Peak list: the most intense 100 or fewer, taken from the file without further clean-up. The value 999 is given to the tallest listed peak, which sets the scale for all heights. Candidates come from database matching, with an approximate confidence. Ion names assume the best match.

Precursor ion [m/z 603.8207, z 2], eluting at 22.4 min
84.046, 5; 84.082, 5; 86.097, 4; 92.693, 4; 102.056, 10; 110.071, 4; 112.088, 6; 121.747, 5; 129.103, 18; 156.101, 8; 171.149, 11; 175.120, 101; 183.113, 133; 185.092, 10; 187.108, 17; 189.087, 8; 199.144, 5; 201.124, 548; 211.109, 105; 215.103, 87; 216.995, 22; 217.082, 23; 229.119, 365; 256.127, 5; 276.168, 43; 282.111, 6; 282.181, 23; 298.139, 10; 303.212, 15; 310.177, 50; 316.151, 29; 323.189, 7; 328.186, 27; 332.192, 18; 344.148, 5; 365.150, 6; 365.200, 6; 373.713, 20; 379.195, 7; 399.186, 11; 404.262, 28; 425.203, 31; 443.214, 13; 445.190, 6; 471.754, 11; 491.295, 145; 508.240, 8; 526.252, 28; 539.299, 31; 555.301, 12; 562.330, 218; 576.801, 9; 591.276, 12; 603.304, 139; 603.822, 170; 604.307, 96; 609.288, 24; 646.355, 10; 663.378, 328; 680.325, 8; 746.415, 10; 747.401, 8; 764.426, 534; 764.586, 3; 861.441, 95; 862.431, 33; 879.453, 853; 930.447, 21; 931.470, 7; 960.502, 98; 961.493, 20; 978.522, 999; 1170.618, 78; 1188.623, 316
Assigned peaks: 175.120 [y1], 303.212 [y2], 404.262 [y3], 491.295 [y4], 562.330 [y5], 663.378 [y6], 332.192 [y6++], 764.426 [y7], 879.453 [y8], 978.522 [y9], 539.299 [y10++], 229.119 [b2], 328.186 [b3], 443.214 [b4], 646.355 [y6-NH3], 323.189 [y6-H2O++], 746.415 [y7-H2O], 747.401 [y7-NH3], 373.713 [y7-H2O++], 861.441 [y8-H2O], 862.431 [y8-NH3], 960.502 [y9-H2O], 961.493 [y9-NH3], 211.109 [b2-H2O], 310.177 [b3-H2O], 425.203 [b4-H2O], 526.252 [b5-H2O], 102.056 [a1], 201.124 [a2], 603.822 [precursor++], 171.149 [internal VV-CO], 187.108 [internal VD-CO], 189.087 [internal ST], 199.144 [internal VV], 215.103 [internal VD], 217.082 [internal DT], 298.139 [internal VDT-H2O], 316.151 [internal VDT], 84.046 [imm(E-H2O)], 84.082 [imm(K-NH3)], 112.088 [imm(R-NH3)]
Suggested sequence: EVVDTTASTKR
Estimated confidence: 99%
Mods: none
Intensity explained: 83%
Bonds covered: 10 of 10
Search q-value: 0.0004
Protein: Proliferation marker protein Ki-67 (MKI67, P46013)
Protein positions: 2712-2722
Taxon: Homo sapiens
Order not shown by the fragments: none

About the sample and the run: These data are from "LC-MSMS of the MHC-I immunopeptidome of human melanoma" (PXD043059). Taxon: Homo sapiens. Sample conditions: extract: MHC class I immunoprecipitated peptides. Which protease was used? None; the peptides were measured undigested. Run on orbitrap.